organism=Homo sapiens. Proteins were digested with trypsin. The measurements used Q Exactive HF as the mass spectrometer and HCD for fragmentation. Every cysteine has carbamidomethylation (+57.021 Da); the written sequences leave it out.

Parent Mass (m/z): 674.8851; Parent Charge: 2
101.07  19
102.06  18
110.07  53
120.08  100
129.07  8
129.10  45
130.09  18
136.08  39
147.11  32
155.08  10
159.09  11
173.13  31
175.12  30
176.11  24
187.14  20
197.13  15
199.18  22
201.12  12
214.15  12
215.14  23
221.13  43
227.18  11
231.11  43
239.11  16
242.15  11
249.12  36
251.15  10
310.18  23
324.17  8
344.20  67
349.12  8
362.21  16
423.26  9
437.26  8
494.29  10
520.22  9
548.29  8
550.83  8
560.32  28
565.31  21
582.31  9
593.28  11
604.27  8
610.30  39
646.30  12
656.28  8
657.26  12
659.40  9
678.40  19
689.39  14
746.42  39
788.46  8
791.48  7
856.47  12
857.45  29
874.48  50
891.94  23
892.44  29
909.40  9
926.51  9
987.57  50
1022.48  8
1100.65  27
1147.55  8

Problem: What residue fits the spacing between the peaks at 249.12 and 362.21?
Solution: The difference is 113.09, which corresponds to leucine or isoleucine (L/I), residue mass 113.08.

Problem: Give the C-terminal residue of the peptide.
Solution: Lysine, K.

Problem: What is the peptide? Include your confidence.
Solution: FTLLQSVHIYK
Estimated confidence: confident, 99%

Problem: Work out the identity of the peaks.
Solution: 101.07 is Imm-Q; 110.07 is Imm-H; 120.08 is Imm-F; 129.10 is y1-H2O; 130.09 is y1-NH3; 136.08 is Imm-Y; 147.11 is y1; 187.14 is int(TL-CO); 197.13 is int(TL-H2O); 199.18 is int(LL-CO); 214.15 is int(LQ-CO); 215.14 is int(TL); 221.13 is a2; 227.18 is int(LL); 231.11 is b2-H2O; 242.15 is int(LQ); 249.12 is b2; 251.15 is int(HI); 310.18 is y2; 324.17 is int(SVH); 344.20 is b3-H2O; 362.21 is b3; 423.26 is y3; 494.29 is y8²⁺; 550.83 is y9²⁺; 560.32 is y4; 746.42 is y6; 856.47 is y7-H2O; 857.45 is y7-NH3; 874.48 is y7; 926.51 is b8; 987.57 is y8; 1100.65 is y9